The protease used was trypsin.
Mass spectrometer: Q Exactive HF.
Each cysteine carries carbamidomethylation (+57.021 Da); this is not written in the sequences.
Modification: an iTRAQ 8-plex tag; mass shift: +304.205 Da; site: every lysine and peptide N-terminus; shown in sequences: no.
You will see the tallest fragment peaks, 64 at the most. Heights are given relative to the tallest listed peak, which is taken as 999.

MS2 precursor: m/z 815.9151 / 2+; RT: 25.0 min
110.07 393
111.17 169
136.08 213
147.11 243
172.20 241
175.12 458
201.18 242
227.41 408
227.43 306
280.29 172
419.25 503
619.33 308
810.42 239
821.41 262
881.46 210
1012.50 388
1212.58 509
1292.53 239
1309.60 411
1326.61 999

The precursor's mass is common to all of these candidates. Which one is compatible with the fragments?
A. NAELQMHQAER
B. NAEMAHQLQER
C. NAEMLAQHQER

Final answer: B, NAEMAHQLQER.

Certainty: 99%
Fragment annotation:
| m/z | ion |
|---|---|
| 175.12 | y1 |
| 810.42 | y6 |
| 881.46 | y7 |
| 1012.50 | y8 |
| 1212.58 | y10 |
| 419.25 | b1 |
| 619.33 | b3 |
| 821.41 | b5 |
| 110.07 | H immonium |